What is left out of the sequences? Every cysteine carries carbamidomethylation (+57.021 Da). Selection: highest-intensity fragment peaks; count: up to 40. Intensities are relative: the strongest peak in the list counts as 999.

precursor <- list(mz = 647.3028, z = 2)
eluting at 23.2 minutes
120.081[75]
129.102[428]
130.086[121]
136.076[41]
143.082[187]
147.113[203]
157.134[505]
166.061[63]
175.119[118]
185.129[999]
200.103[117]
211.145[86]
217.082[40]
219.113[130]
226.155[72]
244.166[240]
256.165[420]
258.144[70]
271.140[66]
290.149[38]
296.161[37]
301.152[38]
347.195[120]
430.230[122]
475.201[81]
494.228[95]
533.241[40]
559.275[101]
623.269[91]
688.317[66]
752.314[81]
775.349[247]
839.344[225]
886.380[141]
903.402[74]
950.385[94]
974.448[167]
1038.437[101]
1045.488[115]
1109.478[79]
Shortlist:
1. LAAAQSEEM[Oxidation]AEK - near certain
PTMs: oxidation on M9
Molecular formula: C52H88N14O22S
Precursor mass error: -0.6 ppm
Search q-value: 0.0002
Protein: Flagellar biosynthesis protein FlhF (flhF, Q3V8B4)
Residues: 97-108
Neutral mass: 1292.591 Da
Order not fixed by the main ion series: L1-A2, A4-Q5, A10-E11
Peak labels: 129.102 is y1-H2O, 130.086 is y1-NH3, 143.082 is int. AA, 147.113 is y1, 157.134 is a2, 185.129 is b2, 200.103 is int. AQ, 217.082 is int. SE, 256.165 is b3, 258.144 is y2-H2O, 271.140 is int. AAQ, 347.195 is y3, 430.230 is y4-CH4SO, 475.201 is y8-H2O++, 494.228 is y4, 559.275 is y5-CH4SO, 623.269 is y5, 688.317 is y6-CH4SO, 752.314 is y6, 775.349 is y7-CH4SO, 839.344 is y7, 903.402 is y8-CH4SO, 950.385 is y8-NH3, 974.448 is y9-CH4SO, 1038.437 is y9, 1109.478 is y10

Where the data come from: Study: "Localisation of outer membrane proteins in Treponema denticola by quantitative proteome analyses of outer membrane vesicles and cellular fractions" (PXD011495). The sample material stems from Treponema denticola ATCC 35405. Experimental condition: strain: ATCC 35405. The protease here was trypsin. Which instrument? Q Exactive.